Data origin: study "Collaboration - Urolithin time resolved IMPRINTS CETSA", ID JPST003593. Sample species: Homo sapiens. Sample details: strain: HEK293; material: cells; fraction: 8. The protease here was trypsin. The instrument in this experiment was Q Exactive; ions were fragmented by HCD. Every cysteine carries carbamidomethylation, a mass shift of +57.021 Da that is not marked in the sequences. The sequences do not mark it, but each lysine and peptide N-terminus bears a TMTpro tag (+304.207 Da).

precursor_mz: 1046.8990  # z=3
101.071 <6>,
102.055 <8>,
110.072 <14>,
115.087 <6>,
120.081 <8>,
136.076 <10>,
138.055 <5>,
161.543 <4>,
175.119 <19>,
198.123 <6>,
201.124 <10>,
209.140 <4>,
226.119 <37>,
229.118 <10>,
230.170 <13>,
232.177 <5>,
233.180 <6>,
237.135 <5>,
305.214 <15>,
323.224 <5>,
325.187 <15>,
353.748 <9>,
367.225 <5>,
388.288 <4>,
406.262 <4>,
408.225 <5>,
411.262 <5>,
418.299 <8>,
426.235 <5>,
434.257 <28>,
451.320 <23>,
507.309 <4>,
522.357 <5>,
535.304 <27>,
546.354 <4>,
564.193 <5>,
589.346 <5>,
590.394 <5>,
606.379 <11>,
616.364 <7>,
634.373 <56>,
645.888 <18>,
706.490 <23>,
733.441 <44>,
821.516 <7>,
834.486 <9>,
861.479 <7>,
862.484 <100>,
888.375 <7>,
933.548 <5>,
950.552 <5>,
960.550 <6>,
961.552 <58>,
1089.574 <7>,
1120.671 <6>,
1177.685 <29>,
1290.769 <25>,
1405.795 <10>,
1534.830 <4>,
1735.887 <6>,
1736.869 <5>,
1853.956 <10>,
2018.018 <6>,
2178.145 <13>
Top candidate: ETVVEVPQVTW(diox)EDIGGLEDVKR (0.90)
Share of listed intensity explained: 79%; Bond coverage: 16 of 21; Protein: Transitional endoplasmic reticulum ATPase (VCP, P55072); Observed mass: 3137.675 Da
Ions assigned:
101.071	imm(Q)
102.055	imm(E)
175.119	y1
198.123	internal-PQ-CO
201.124	internal-TV
226.119	internal-PQ
229.118	internal-VE
305.214	tag ion
325.187	internal-VPQ
353.748	y3(2+)
406.262	a1
411.262	y4(2+)
426.235	internal-PQVT
434.257	b1
507.309	a2
535.304	b2
564.193	internal-TW(diox)ED
589.346	y8(2+)
590.394	y2-NH3
606.379	a3
616.364	b3-H2O
634.373	b3
645.888	y9(2+)
706.490	y3
733.441	b4
821.516	y4
834.486	a5
862.484	b5
950.552	y5
961.552	b6
1089.574	y16(2+)
1120.671	y7
1177.685	y8
1290.769	y9
1405.795	y10
1534.830	y11
1735.887	y12-NH3
1853.956	y13
2178.145	y16